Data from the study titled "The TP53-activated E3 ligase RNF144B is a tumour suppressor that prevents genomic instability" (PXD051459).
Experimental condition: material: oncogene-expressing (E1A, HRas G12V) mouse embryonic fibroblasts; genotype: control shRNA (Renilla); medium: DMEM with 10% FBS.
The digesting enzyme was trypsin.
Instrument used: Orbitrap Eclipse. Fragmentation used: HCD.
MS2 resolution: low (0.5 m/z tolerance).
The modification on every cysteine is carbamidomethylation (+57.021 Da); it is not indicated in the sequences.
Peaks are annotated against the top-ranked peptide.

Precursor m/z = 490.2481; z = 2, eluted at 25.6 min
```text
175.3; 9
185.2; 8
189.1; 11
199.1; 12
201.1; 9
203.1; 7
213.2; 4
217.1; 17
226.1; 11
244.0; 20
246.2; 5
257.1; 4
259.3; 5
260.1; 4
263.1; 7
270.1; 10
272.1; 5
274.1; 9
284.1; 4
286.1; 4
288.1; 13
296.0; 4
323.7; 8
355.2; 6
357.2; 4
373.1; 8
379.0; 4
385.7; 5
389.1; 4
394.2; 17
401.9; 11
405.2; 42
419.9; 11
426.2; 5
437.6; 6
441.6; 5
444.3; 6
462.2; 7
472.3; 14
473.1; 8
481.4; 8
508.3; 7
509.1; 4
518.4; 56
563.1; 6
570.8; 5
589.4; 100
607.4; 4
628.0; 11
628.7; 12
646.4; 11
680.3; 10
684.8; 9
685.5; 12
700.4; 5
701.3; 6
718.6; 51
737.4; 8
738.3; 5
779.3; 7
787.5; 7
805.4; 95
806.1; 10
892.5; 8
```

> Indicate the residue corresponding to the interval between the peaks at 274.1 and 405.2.
The residue matching the gap of 131.1 is methionine (M), residue mass 131.0.

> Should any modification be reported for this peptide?
No modification to report.

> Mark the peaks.
244.0: b3-18, 257.1: y2-17, 274.1: y2, 373.1: b4-18, 405.2: y3, 444.3: b5-18, 462.2: b5, 481.4: precursor-18^2+, 518.4: y4, 589.4: y5, 700.4: y6-18, 718.6: y6, 805.4: y7, 892.5: y8

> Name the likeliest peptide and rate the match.
SSSEAIMVR - 99%

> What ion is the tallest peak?
Ion: y5. m/z: 589.4. Corresponds to the last 5 residues (AIMVR), charge 1+.

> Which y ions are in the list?
y2, y3, y4, y5, y6, y7 and y8.